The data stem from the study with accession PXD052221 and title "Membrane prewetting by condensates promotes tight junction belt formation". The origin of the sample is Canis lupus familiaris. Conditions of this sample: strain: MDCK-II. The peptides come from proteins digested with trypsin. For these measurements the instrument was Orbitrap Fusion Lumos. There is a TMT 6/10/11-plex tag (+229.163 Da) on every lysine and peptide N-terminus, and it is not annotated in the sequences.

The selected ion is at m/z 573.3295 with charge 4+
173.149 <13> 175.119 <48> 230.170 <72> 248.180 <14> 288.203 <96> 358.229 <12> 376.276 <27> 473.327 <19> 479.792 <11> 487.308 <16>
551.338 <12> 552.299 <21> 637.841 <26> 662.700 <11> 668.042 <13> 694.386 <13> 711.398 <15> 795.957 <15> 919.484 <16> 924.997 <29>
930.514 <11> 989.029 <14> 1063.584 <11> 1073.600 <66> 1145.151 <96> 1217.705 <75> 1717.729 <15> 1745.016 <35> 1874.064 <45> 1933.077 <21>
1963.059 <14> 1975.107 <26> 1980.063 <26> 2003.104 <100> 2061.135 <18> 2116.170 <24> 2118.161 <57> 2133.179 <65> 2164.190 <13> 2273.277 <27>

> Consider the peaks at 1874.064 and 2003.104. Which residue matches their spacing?
The match is glutamate (E): gap 129.040, residue mass 129.043.

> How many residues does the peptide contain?
Length: 14 residues.

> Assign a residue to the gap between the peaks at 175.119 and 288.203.
For a gap of 113.084, the match is leucine or isoleucine (L/I), with residue mass 113.084.

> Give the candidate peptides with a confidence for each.
1. QNKEDGSGLKEELR (0.99)

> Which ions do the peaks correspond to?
{"y1": 175.119, "whole tag": 230.170, "y2": 288.203, "b1": 358.229, "b4^2+": 479.792, "int(KE)": 487.308, "b8^2+": 637.841, "b9^2+": 694.386, "b5": 1073.600, "y9": 1217.705, "b10": 1745.016, "b11": 1874.064, "y13": 1933.077, "a12": 1975.107, "b12": 2003.104, "b13": 2116.170}

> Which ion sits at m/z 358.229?
The peak at m/z 358.229 is b1: the first residue (Q), charge 1+.

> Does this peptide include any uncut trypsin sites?
2, namely after K3 and K10.

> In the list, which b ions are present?
b1, b4, b5, b8, b9, b10, b11, b12 and b13.

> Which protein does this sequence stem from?
Glutathione-dependent dehydroascorbate reductase (GSTO1, A0A8C0TQH7), residues 277 to 290.